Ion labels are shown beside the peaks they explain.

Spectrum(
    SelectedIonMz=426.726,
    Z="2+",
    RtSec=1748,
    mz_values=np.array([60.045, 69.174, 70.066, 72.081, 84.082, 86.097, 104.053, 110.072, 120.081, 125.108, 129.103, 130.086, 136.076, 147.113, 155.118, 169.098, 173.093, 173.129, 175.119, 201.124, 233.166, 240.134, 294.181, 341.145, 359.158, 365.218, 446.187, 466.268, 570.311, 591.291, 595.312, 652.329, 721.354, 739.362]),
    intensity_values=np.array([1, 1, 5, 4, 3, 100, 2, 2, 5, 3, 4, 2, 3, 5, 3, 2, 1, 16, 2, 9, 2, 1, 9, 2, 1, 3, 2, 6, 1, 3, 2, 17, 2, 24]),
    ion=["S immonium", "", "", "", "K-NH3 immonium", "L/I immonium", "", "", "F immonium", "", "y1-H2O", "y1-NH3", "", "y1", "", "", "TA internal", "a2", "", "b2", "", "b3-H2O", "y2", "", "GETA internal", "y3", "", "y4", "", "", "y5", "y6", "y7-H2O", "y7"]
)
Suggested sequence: LSGETAFK
Probability: 0.99
Mods: none; Monoisotopic mass: 851.4389 Da; Backbone bonds with an ion: 7 of 7

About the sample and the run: The sample derives from Methylocystis hydrogenophila. The digest was prepared with trypsin. The data come from Q Exactive.